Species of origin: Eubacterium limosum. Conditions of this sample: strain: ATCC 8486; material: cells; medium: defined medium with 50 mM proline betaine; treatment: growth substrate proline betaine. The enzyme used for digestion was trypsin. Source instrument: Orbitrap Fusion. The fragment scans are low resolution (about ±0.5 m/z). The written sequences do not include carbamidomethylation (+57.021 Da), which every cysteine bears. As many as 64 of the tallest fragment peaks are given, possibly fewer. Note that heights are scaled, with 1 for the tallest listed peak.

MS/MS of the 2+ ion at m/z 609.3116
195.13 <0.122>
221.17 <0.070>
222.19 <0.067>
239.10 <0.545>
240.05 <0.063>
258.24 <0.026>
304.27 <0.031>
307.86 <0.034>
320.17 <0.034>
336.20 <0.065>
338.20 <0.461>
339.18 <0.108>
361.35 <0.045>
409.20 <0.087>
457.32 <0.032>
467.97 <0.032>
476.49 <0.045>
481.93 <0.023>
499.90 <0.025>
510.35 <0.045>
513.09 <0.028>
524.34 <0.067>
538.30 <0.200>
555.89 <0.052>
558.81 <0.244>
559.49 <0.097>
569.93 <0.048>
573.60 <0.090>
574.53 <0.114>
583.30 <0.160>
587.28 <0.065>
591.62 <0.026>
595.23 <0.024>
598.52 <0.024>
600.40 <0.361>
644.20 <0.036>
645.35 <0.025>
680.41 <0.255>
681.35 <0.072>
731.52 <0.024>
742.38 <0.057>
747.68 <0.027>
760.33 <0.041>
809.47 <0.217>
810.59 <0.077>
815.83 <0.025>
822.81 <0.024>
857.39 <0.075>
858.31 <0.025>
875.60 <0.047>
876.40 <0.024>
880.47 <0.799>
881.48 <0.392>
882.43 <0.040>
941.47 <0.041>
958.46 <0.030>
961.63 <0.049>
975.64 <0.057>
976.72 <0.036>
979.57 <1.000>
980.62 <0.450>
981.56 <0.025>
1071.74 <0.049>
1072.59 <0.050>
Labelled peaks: {"361.35": "y3 +TIK", "680.41": "y6 +GFD", "809.47": "y7 +E", "880.47": "y8 +A", "979.57": "y9 +V", "558.81": "y10++ +H", "239.10": "b2 +TH", "338.20": "b3 +V", "409.20": "b4 +A", "538.30": "b5 +E", "595.23": "b6 +G", "742.38": "b7 +F", "857.39": "b8 +D", "958.46": "b9 +T", "221.17": "b2-H2O", "320.17": "b3-H2O", "600.40": "parent-H2O++", "681.35": "y6 isotope", "810.59": "y7 isotope", "858.31": "b8 isotope", "881.48": "y8 isotope", "980.62": "y9 isotope"}
Best match: THVAEGFDTIK [confident, 99%]
Mods: none
Chemical formula: C54H84N14O18
Theoretical neutral mass: 1216.6088 Da
Cleavages seen: 9 of 10
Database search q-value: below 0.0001
Precursor neutral mass: 1216.609 Da